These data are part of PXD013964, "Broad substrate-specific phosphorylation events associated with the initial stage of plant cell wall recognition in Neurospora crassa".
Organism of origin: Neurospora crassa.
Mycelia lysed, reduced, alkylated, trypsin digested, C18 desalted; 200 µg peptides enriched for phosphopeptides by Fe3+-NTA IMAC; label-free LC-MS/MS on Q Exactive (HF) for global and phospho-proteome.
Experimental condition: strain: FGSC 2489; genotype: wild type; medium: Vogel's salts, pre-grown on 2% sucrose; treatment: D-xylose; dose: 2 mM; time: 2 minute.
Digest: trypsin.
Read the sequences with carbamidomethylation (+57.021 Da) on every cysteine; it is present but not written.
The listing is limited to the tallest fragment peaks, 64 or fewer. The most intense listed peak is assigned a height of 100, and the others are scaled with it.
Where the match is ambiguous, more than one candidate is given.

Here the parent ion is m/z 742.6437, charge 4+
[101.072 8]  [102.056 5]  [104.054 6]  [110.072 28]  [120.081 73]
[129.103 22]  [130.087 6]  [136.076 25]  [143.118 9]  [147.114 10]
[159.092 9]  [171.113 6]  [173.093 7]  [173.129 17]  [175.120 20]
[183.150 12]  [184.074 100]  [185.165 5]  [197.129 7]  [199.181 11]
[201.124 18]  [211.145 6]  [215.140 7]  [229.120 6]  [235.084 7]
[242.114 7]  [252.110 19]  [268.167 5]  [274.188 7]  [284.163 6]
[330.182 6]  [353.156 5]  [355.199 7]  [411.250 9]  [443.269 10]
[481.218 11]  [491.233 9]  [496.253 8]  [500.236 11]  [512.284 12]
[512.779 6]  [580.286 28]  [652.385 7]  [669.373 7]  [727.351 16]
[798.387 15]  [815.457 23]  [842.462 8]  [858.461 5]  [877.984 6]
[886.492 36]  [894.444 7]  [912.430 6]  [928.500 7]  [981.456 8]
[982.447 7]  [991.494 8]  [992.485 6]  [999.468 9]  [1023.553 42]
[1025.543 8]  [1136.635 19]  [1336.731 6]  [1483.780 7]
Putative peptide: NHTQVFANSLTASIFSLLHAYQLHVR, confident, 99%
Monoisotopic mass: 2966.5515 Da
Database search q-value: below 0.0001
Precursor neutral mass: 2966.546 Da
Matched peaks:
* 120.081 = imm. F
* 1023.553 = y8
* 886.492 = y7
* 580.286 = b5
* 110.072 = imm. H
* 136.076 = imm. Y
* 815.457 = y6
* 175.120 = y1
* 252.110 = b2
* 1136.635 = y9
* 201.124 = internal SL
* 173.129 = internal SL-28
* 727.351 = b6
* 798.387 = b7
* 512.284 = y8^2
* 481.218 = b4
* 500.236 = b9^2
* 491.233 = b9-18^2
* 999.468 = b9
* 411.250 = y3
* 101.072 = imm. Q
* 842.462 = y14^2
* 981.456 = b9-18
* 215.140 = internal LT
* 197.129 = internal LT-18
* 274.188 = y2
* 928.500 = y16^2
* 652.385 = y5
* 982.447 = b9-17
* 173.093 = internal TA
* 235.084 = b2-17
* 1336.731 = y11
* 912.430 = b8
* 877.984 = y15^2
* 353.156 = b3